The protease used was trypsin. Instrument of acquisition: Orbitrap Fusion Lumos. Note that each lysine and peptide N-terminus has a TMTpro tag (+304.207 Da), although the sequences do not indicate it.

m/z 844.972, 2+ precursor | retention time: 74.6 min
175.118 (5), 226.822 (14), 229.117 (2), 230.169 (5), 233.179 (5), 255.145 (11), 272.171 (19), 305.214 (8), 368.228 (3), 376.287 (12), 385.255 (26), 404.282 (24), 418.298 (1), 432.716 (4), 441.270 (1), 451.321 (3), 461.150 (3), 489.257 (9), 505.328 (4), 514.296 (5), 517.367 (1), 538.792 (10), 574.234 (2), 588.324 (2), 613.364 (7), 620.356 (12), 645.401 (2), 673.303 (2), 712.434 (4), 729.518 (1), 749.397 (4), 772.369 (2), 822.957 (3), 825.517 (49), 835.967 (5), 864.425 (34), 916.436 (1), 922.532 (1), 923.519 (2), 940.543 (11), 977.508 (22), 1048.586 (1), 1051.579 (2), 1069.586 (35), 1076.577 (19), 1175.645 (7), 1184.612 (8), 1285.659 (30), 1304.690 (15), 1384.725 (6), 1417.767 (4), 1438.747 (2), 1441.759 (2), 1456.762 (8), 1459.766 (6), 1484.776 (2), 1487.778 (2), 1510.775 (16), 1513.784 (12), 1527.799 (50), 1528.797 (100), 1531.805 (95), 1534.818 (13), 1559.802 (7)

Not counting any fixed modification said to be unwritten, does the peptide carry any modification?
No modification to report.

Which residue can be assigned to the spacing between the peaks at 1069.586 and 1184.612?
gap=115.026; residue=aspartate (D); residue mass=115.027

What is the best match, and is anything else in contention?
{"VTDEDLVVEIPR": "99%"}

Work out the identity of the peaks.
175.12,y1
229.12,int(DL)
255.15,y2-NH3
272.17,y2
305.21,cleaved tag
368.23,y3-NH3
376.29,a1
385.26,y3
404.28,b1
441.27,int(LVVE)
461.15,int(TDED)
505.33,b2
514.30,y4
613.36,y5
620.36,b3
712.43,y6
749.40,b4
825.52,y7
835.97,p-H2O^2
864.43,b5
922.53,y8-H2O
923.52,y8-NH3
940.54,y8
977.51,b6
1048.59,a7
1051.58,y9-H2O
1069.59,y9
1076.58,b7
1175.65,b8
1184.61,y10
1285.66,y11
1304.69,b9
1417.77,b10

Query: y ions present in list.
y1, y2, y3, y4, y5, y6, y7, y8, y9, y10 and y11.

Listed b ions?
b1, b2, b3, b4, b5, b6, b7, b8, b9 and b10.

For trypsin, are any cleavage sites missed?
Zero missed sites.

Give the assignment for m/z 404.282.
What appears at m/z 404.282 is b1, namely the first residue (V), charge 1+.